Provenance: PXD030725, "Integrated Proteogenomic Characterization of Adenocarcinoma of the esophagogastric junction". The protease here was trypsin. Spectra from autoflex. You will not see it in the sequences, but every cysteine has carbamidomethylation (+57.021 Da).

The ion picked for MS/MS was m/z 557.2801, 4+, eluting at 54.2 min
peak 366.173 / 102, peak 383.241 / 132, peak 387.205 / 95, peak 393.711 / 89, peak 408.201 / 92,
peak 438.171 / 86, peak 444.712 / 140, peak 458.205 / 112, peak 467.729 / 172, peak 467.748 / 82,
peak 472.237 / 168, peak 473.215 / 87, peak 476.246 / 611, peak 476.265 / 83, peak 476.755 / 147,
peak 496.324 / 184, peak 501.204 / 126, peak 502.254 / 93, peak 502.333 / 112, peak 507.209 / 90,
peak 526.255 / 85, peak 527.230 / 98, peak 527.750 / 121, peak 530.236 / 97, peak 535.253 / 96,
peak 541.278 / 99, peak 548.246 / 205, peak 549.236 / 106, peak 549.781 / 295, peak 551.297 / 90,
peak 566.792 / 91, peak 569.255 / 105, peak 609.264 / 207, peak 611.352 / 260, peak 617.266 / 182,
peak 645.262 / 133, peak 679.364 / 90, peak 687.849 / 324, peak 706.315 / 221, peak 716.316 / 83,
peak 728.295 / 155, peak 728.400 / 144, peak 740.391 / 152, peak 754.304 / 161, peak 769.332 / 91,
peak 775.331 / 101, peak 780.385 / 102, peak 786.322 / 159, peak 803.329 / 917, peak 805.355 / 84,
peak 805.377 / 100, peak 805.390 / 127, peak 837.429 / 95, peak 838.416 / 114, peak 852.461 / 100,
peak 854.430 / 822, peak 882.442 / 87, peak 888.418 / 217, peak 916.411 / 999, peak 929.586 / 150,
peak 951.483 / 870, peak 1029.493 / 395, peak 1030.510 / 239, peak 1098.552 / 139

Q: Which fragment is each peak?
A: 916.411: b9+ | 803.329: b8+ | 951.483: y8+ | 854.430: y7+ | 476.246: y8++ | 1029.493: b10+ | 549.781: y9++ | 611.352: y5+ | 706.315: internal PNEDLH | 888.418: a9+ | 496.324: y4+ | 617.266: a6+ | 467.729: y8-NH3++ | 728.295: b7-H2O+ | 740.391: y6+ | 1098.552: y9+ | 645.262: b6+ | 383.241: y3+ | 501.204: b4+ | 569.255: internal PNEDL | 366.173: internal DLH | 775.331: a8+ | 473.215: a4+

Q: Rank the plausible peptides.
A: FTDHGSTGILVFPNEDLHVK
Match confidence: secure, 99%
Next best: none in contention

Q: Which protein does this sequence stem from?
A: Legumain (LGMN, Q99538), residues 145 to 164.

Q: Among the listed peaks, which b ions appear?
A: b4, b6, b8, b9 and b10.

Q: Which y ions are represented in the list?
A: y3, y4, y5, y6, y7, y8 and y9.